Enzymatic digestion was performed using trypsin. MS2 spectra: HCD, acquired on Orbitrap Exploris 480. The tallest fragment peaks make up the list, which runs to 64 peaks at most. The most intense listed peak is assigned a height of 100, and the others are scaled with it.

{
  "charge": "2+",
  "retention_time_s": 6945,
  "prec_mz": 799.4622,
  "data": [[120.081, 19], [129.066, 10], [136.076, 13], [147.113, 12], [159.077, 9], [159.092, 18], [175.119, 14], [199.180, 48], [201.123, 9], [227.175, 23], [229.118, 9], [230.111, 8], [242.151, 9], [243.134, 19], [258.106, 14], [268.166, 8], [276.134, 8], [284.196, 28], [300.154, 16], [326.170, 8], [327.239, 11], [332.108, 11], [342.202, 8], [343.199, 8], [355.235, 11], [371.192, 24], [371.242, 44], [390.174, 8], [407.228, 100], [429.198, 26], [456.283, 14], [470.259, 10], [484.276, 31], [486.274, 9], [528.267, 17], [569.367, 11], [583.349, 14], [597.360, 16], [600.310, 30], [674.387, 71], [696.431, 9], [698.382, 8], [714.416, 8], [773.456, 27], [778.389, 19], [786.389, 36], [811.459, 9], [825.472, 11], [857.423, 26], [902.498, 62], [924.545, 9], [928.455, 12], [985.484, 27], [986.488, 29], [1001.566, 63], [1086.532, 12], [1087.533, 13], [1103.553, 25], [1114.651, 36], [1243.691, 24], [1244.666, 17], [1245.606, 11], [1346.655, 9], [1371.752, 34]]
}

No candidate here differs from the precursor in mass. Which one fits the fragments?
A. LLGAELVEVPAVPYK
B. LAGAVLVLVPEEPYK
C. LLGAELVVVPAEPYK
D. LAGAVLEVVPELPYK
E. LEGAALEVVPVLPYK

Pick A, LLGAELVEVPAVPYK. Matched fragment ions of the b and y series: 17 for A, 3 for B, 13 for C, 3 for D and 5 for E.

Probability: 0.99
Fragment annotation:
- 129.066: internal GA
- 136.076: Y immonium
- 147.113: y1
- 199.180: a2
- 201.123: internal VE-28
- 227.175: b2
- 229.118: internal VE
- 242.151: internal LGA
- 243.134: internal EL
- 268.166: internal VPA
- 284.196: b3
- 326.170: internal EVP
- 327.239: a4
- 342.202: internal ELV
- 355.235: b4
- 371.192: internal LGAE
- 407.228: y3
- 456.283: a5
- 484.276: b5
- 569.367: a6
- 597.360: b6
- 674.387: y6
- 696.431: b7
- 773.456: y7
- 825.472: b8
- 902.498: y8
- 924.545: b9
- 1001.566: y9
- 1114.651: y10
- 1243.691: y11
- 1371.752: y13
Likely also present: ADIEVFQNMTGTTGAAWNDPVR, 3+, precursor 798.38. Ions: y1 175.119, b3 300.154, y3 371.242, b4 429.198, b5 528.267, y5 600.310, y6 786.389, y7 857.423, y9 985.484, y10 1086.532